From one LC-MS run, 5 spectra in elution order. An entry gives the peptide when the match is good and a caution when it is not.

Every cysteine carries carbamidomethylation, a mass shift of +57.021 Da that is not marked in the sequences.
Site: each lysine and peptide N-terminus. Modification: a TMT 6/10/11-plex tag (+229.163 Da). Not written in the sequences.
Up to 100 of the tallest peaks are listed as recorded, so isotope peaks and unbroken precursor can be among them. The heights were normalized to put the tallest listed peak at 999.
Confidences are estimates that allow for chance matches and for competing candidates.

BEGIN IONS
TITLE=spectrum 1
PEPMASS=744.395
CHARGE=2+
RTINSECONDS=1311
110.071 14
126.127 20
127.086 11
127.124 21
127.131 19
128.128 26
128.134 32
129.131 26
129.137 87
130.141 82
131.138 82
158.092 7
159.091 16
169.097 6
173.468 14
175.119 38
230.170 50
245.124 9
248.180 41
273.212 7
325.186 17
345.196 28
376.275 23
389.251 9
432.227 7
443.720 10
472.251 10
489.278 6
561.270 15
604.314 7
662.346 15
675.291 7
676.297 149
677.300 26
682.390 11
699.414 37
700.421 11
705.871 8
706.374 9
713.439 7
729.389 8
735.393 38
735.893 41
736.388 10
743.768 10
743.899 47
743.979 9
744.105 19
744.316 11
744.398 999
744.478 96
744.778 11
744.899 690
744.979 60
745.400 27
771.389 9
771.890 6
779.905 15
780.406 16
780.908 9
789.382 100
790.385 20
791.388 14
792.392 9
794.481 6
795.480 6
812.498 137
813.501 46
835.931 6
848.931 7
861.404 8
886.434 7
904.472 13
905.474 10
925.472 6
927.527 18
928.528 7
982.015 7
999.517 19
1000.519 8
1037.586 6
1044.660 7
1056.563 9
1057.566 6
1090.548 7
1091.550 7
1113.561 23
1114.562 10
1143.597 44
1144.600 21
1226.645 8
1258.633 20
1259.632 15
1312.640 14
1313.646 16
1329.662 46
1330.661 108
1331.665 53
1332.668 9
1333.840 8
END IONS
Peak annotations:
ion	m/z
y1	175.119
y4	489.278
y6	699.414
y7	812.498
y8	927.527
y9	1056.563
y10	1143.597
b1	345.196
b2	432.227
b3	561.270
b4	676.297
b5	789.382
b6	886.434
b7	999.517
b8	1113.561
b9	1226.645
y1-NH3	158.092
y2-NH3	245.124
y4-NH3	472.251
y6-NH3	682.390
y7-H2O	794.481
prec-H2O++	735.393
prec++	744.398
PLN internal	325.186
tag ion	230.170
reporter	126.127
reporter	127.124
reporter	127.131
reporter	128.128
reporter	128.134
reporter	129.131
reporter	129.137
reporter	130.141
reporter	131.138
b4 13C	677.300
y6 13C	700.421
prec-H2O++ 13C	735.893
prec-H2O++ 13C2	736.388
prec++ 13C	744.899
prec++ 13C2	745.400
b5 13C	790.385
b5 13C2	791.388
b5 13C3	792.392
y7-H2O 13C	795.480
y7 13C	813.501
y8 13C	928.528
b7 13C	1000.519
y9 13C	1057.566
b8 13C	1114.562
y10 13C	1144.600
Proposed sequence: DSEDLPLNLSR
P(correct): 99%
Calculated mass: 1486.7830 Da; Bonds covered: 10 of 10; From protein: Heat shock protein hsp90-like protein (CTHT_0068330, G0SH15); Residues: 371-381; Stretches of unproven order: none

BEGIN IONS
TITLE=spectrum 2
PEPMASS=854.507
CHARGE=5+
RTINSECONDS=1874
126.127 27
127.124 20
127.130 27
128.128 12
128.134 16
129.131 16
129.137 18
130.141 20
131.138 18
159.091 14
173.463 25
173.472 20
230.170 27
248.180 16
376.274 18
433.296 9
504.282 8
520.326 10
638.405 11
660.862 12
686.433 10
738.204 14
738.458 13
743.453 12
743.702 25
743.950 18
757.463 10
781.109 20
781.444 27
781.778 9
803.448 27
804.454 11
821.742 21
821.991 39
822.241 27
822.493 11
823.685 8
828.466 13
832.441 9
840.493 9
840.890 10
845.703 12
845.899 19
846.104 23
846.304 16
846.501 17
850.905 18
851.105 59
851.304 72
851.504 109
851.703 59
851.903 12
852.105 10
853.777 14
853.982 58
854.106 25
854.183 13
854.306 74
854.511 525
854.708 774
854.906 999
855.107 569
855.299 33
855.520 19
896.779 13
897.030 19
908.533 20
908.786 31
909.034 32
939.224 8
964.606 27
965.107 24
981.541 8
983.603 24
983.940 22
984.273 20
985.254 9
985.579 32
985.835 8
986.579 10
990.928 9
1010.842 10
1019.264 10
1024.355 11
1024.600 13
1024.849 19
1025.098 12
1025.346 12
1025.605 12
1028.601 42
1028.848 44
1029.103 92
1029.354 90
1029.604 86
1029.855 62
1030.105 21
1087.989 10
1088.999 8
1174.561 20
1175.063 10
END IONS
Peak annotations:
ion	m/z
y1	376.274
y3	638.405
y12++	964.606
y19+++	983.603
b4	686.433
b5	757.463
b7	985.579
b17+++	781.109
prec-H2O^5	850.905
prec-NH3^5	851.105
prec^5	854.511
tag ion	230.170
reporter	126.127
reporter	127.124
reporter	127.130
reporter	128.128
reporter	128.134
reporter	129.131
reporter	129.137
reporter	130.141
reporter	131.138
b17+++ 13C	781.444
b17+++ 13C2	781.778
prec-NH3^5 13C	851.304
prec-NH3^5 13C2	851.504
prec-NH3^5 13C3	851.703
prec^5 13C	854.708
prec^5 13C2	854.906
prec^5 13C3	855.107
y12++ 13C	965.107
y19+++ 13C	983.940
y19+++ 13C2	984.273
b7 13C	986.579
Proposed sequence: TLLEAIDAIEPPKRPTDKPLRLPLQDVYK + a sodium ion in place of a proton (+21.982 Da) (site open)
P(correct): 40%

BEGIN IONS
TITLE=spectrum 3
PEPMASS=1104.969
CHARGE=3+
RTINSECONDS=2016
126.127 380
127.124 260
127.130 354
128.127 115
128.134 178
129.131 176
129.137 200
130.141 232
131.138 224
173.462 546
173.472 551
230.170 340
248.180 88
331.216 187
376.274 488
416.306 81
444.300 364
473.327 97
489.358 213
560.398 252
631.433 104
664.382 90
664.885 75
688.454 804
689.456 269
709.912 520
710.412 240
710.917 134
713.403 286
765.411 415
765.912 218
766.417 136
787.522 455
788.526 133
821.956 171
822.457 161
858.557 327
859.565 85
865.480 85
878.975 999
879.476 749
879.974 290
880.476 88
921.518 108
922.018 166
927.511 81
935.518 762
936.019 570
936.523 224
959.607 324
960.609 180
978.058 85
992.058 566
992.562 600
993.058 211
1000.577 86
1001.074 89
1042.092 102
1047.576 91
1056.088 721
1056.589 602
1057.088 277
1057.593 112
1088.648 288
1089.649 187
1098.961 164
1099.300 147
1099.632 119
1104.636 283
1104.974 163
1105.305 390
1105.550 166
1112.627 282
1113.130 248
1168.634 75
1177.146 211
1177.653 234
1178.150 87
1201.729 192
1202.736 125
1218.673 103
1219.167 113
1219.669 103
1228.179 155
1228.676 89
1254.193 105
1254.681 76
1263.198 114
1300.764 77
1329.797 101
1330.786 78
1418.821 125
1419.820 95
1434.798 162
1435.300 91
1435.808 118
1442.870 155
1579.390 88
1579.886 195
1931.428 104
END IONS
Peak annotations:
ion	m/z
y1	376.274
y2	489.358
y3	560.398
y4	631.433
y5	688.454
y6	787.522
y7	858.557
y8	959.607
y9	1088.648
y10	1201.729
y11	1329.797
y12	1442.870
y24++	1434.798
b1	331.216
b2	444.300
b5	713.403
b9++	664.382
b11++	765.411
b12++	821.956
b13++	878.975
b14++	935.518
b15++	992.058
b16++	1056.088
b17++	1112.627
b18++	1177.146
b20++	1263.198
b16-NH3++	1047.576
b18-NH3++	1168.634
b19-H2O++	1218.673
b20-H2O++	1254.193
a2	416.306
prec-NH3+++	1098.961
prec+++	1104.636
tag ion	230.170
reporter	126.127
reporter	127.124
reporter	127.130
reporter	128.127
reporter	128.134
reporter	129.131
reporter	129.137
reporter	130.141
reporter	131.138
b9++ 13C	664.885
y5 13C	689.456
b11++ 13C	765.912
b11++ 13C2	766.417
y6 13C	788.526
b12++ 13C	822.457
y7 13C	859.565
b13++ 13C	879.476
b13++ 13C2	879.974
b13++ 13C3	880.476
b14++ 13C	936.019
b14++ 13C2	936.523
y8 13C	960.609
b15++ 13C	992.562
b15++ 13C2	993.058
b16++ 13C	1056.589
b16++ 13C2	1057.088
b16++ 13C3	1057.593
y9 13C	1089.649
prec-NH3+++ 13C	1099.300
prec-NH3+++ 13C2	1099.632
prec+++ 13C	1104.974
prec+++ 13C2	1105.305
b17++ 13C	1113.130
b18++ 13C	1177.653
b18++ 13C2	1178.150
y10 13C	1202.736
b19-H2O++ 13C	1219.167
b19-H2O++ 13C2	1219.669
y24++ 13C	1435.300
y24++ 13C2	1435.808
Proposed sequence: TIPGDKAGESDINILQLETAVGAAIK via the M+1 peak
P(correct): 99%
Calculated mass: 3310.8957 Da; Bonds covered: 19 of 25; From protein: UTP--glucose-1-phosphate uridylyltransferase (CTHT_0053750, G0SBJ0); Residues: 447-472; Stretches of unproven order: P3-D5, K6-E9, S10-D11

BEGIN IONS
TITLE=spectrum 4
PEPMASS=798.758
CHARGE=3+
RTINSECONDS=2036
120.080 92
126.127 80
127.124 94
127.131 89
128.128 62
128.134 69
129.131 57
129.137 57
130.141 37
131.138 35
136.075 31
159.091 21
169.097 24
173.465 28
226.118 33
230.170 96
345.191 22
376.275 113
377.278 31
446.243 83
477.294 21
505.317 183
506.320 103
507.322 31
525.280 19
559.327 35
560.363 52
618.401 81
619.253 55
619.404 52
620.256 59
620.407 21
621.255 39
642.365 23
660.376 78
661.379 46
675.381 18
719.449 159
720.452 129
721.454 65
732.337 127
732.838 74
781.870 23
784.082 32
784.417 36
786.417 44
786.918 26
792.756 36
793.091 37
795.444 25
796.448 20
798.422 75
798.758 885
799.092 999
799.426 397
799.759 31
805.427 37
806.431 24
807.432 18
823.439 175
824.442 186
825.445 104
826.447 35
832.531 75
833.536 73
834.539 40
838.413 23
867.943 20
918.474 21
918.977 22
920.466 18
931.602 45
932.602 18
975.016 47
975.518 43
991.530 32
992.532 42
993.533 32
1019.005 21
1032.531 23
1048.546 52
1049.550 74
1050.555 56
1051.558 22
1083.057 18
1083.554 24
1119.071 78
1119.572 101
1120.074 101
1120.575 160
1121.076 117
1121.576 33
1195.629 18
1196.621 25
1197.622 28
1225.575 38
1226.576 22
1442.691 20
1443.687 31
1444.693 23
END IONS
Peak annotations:
ion	m/z
y1	376.275
y2	505.317
y3	618.401
y4	719.449
y5	832.531
y6	931.602
y12++	786.417
y13++	867.943
y14++	918.474
y15++	975.016
y16++	1032.531
b2	446.243
b3	559.327
b4	660.376
b5	823.439
b7	991.530
b8	1048.546
b4-H2O	642.365
b5-H2O	805.427
a5	795.444
prec-H2O+++	792.756
prec+++	798.758
PA internal	169.097
PAG internal	226.118
imm. F	120.080
imm. Y	136.075
tag ion	230.170
reporter	126.127
reporter	127.124
reporter	127.131
reporter	128.128
reporter	128.134
reporter	129.131
reporter	129.137
reporter	130.141
reporter	131.138
y1 13C	377.278
y2 13C	506.320
y2 13C2	507.322
y3 13C	619.404
y3 13C2	620.407
b4 13C	661.379
y4 13C	720.452
y4 13C2	721.454
y12++ 13C	786.918
prec-H2O+++ 13C	793.091
a5 13C	796.448
prec+++ 13C	799.092
prec+++ 13C2	799.426
prec+++ 13C3	799.759
b5-H2O 13C	806.431
b5-H2O 13C2	807.432
b5 13C	824.442
b5 13C2	825.445
b5 13C3	826.447
y5 13C	833.536
y5 13C2	834.539
y14++ 13C	918.977
y6 13C	932.602
y15++ 13C	975.518
Proposed sequence: TDITYPAGFMDVITIEK + a sodium ion in place of a proton (+21.982 Da) (site open)
P(correct): 90%
From protein: 40S ribosomal protein S4 (CTHT_0012920, G0S1A6); Residues: 78-94

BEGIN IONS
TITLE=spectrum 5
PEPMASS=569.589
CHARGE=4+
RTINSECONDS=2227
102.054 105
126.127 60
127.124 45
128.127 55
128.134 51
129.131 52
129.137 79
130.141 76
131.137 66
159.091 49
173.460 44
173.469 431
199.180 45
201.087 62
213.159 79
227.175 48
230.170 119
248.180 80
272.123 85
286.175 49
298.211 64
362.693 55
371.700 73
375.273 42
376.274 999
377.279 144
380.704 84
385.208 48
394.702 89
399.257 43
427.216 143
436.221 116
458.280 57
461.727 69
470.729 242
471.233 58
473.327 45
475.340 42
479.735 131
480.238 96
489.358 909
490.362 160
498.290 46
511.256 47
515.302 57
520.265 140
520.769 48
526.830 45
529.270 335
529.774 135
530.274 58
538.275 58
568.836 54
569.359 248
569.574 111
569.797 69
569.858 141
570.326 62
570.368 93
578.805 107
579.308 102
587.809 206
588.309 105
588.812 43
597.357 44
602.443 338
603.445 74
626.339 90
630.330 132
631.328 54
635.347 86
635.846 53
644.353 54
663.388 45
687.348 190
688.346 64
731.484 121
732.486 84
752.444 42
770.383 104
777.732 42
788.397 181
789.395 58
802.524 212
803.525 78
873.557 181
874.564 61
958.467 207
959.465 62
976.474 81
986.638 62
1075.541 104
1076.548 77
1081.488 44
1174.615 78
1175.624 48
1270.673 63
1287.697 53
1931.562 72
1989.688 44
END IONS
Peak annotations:
ion	m/z
y1	376.274
y2	489.358
y3	602.443
y4	731.484
y5	802.524
y6	873.557
y7	986.638
b2	458.280
b3	515.302
b4	630.330
b5	687.348
b6	788.397
b8	976.474
b9	1075.541
b10	1174.615
b11	1287.697
b6-H2O	770.383
b8-H2O	958.467
LI-CO internal	199.180
AE internal	201.087
VL internal	213.159
LI internal	227.175
VGD internal	272.123
SVV internal	286.175
LIA internal	298.211
IAAE internal	385.208
SVVL internal	399.257
imm. E	102.054
tag ion	230.170
reporter	126.127
reporter	127.124
reporter	128.127
reporter	128.134
reporter	129.131
reporter	129.137
reporter	130.141
reporter	131.137
y1 13C	377.279
y2 13C	490.362
y3 13C	603.445
b4 13C	631.328
b5 13C	688.346
y4 13C	732.486
b6 13C	789.395
y5 13C	803.525
y6 13C	874.564
b8-H2O 13C	959.465
b9 13C	1076.548
b10 13C	1175.624
Proposed sequence: EVGDGTTSVVLIAAELLK via the M+2 peak
P(correct): 99%
Calculated mass: 2272.3296 Da; Bonds covered: 15 of 17; From protein: T-complex protein 1 subunit alpha (CTHT_0036130, G0S7A2); Residues: 93-110; Stretches of unproven order: E1-V2, T7-S8

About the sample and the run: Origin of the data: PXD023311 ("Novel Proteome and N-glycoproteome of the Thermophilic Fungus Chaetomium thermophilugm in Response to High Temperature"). The sample was prepared from Thermochaetoides thermophila. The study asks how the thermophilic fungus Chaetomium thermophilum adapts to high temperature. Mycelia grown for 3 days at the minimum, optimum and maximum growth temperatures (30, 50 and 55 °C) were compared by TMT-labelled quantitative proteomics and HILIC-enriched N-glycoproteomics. Sample conditions: strain: CGMCC 3.17990; material: mycelium; medium: CCM medium; time: 3 days growth; temperature: 30, 50 and 55 °C mixed in one TMT set; fraction: 6. Protein cleavage by trypsin. MS instrument: Q Exactive Plus | fragmentation: HCD.